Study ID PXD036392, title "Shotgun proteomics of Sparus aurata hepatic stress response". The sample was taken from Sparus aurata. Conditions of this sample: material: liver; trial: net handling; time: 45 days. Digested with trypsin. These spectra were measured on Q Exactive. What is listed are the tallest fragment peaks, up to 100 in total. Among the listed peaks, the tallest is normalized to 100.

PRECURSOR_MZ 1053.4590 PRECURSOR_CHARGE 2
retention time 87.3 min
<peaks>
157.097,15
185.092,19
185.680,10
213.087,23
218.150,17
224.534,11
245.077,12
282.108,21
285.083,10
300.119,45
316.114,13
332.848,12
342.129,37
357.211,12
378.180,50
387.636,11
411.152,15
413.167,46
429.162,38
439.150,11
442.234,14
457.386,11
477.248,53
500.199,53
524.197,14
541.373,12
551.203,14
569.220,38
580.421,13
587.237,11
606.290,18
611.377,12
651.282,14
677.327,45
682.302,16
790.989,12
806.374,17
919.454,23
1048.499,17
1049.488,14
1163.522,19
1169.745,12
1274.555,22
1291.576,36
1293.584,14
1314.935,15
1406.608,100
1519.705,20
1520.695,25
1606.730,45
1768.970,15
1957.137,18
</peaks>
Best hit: SPDEASIDQDELEAEVC(cam)AK
P(correct): 99%
Other candidates: none
Chemical formula: C85H136N22O38S
Monoisotopic mass: 2104.9107 Da
Backbone bonds with an ion: 16 of 18
Protein match: Alpha-2-macroglobulin bait region domain-containing protein (LOC115568978, A0A671UBV1)
Location: 229-247
Neutral mass: 2104.903 Da
Order not fixed by the main ion series: S1-P2, A18-K19
Peak identities: a2 157.10 | b2 185.09 | int. PD 213.09 | y2 218.15 | int. DE 245.08 | b3-H2O 282.11 | b3 300.12 | int. DEA 316.11 | int. PDE 342.13 | y3 378.18 | b4-H2O 411.15 | int. PDEA 413.17 | b4 429.16 | y4 477.25 | b5 500.20 | b6-H2O 569.22 | b6 587.24 | y5 606.29 | y6 677.33 | b7-H2O 682.30 | y7 806.37 | y8 919.45 | y9 1048.50 | y10 1163.52 | y11-NH3 1274.56 | y11 1291.58 | y12 1406.61 | y13 1519.71 | y13 isotope 1520.70 | y14 1606.73